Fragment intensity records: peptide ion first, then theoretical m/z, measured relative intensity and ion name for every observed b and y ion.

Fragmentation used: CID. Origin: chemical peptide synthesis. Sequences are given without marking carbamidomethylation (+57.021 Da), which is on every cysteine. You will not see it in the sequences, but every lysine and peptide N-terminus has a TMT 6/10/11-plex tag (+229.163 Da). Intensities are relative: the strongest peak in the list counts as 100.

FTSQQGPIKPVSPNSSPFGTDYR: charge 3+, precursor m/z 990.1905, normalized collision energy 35
{338.182, 27%} "y2"
{377.239, 5%} "b1"
{453.209, 1%} "y3"
{471.719, 1%} "y8++"
{478.286, 3%} "b2"
{565.318, 2%} "b3"
{611.278, 2%} "y5"
{620.783, 2%} "y11++"
{693.377, 6%} "b4"
{723.429, 80%} "b9++"
{758.347, 1%} "y6"
{762.360, 2%} "y14++"
{771.956, 5%} "b10++"
{821.435, 26%} "b5"
{821.490, 11%} "b11++"
{855.400, 13%} "y7"
{865.006, 16%} "b12++"
{878.457, 9%} "b6"
{940.989, 15%} "y15++"
{942.432, 5%} "y8"
{970.554, 6%} "b14++"
{975.510, 7%} "b7"
{1014.070, 3%} "b15++"
{1029.464, 3%} "y9"
{1046.057, 7%} "y17++"
{1057.586, 12%} "b16++"
{1074.568, 13%} "y18++"
{1088.594, 11%} "b8"
{1106.112, 2%} "b17++"
{1138.597, 3%} "y19++"
{1179.646, 3%} "b18++"
{1202.627, 3%} "y20++"
{1208.157, 2%} "b19++"
{1240.559, 15%} "y11"
{1246.143, 6%} "y21++"
{1258.681, 2%} "b20++"
{1296.666, 12%} "y22++"
{1316.195, 100%} "b21++"
{1327.591, 13%} "y12"
{1397.726, 9%} "b22++"
{1426.660, 3%} "y13"
{1445.852, 13%} "b9"
{1523.713, 34%} "y14"
{1641.973, 4%} "b11"
{1729.005, 2%} "b12"

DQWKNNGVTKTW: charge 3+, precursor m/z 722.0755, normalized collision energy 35
{306.145, 1%} "y2"
{345.197, 35%} "b1"
{432.263, 1%} "y5++"
{460.774, 3%} "y6++"
{473.256, 8%} "b2"
{508.800, 14%} "b4++"
{517.795, 6%} "y7++"
{565.822, 15%} "b5++"
{574.817, 10%} "y8++"
{622.843, 37%} "b6++"
{651.354, 45%} "b7++"
{659.335, 37%} "b3"
{663.403, 22%} "y3"
{700.888, 55%} "b8++"
{751.412, 10%} "b9++"
{753.446, 15%} "y9++"
{764.450, 32%} "y4"
{846.485, 23%} "y10++"
{863.519, 14%} "y5"
{910.515, 100%} "y11++"
{920.540, 17%} "y6"
{980.565, 4%} "b11++"
{1016.593, 3%} "b4"
{1034.583, 7%} "y7"
{1130.636, 2%} "b5"
{1148.626, 7%} "y8"
{1244.679, 2%} "b6"
{1400.769, 1%} "b8"

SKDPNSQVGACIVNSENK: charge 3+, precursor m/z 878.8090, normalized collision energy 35
{317.202, 5%} "b1"
{337.734, 4%} "b2++"
{376.276, 24%} "y1"
{395.247, 100%} "b3++"
{443.774, 4%} "b4++"
{460.256, 4%} "y6++"
{490.319, 25%} "y2"
{500.795, 5%} "b5++"
{516.798, 2%} "y7++"
{544.311, 12%} "b6++"
{596.813, 5%} "y8++"
{608.340, 37%} "b7++"
{619.361, 24%} "y3"
{632.332, 14%} "y9++"
{657.875, 47%} "b8++"
{660.843, 7%} "y10++"
{674.460, 6%} "b2"
{686.385, 47%} "b9++"
{706.393, 37%} "y4"
{710.377, 11%} "y11++"
{721.904, 43%} "b10++"
{774.406, 2%} "y12++"
{789.487, 43%} "b3"
{801.919, 40%} "b11++"
{817.922, 8%} "y13++"
{820.436, 86%} "y5"
{858.461, 66%} "b12++"
{886.540, 1%} "b4"
{907.995, 78%} "b13++"
{919.505, 53%} "y6"
{923.470, 4%} "y15++"
{965.017, 22%} "b14++"
{980.983, 5%} "y16++"
{1000.583, 8%} "b5"
{1008.533, 22%} "b15++"
{1032.589, 24%} "y7"
{1073.054, 18%} "b16++"
{1130.076, 18%} "b17++"
{1159.612, 5%} "y17++"
{1192.619, 12%} "y8"
{1215.673, 10%} "b7"
{1263.656, 5%} "y9"
{1314.742, 10%} "b8"
{1320.678, 31%} "y10"
{1371.763, 2%} "b9"
{1419.746, 6%} "y11"
{1442.800, 6%} "b10"
{1602.831, 7%} "b11"
{1634.837, 2%} "y13"
{1814.984, 2%} "b13"
{1845.933, 19%} "y15"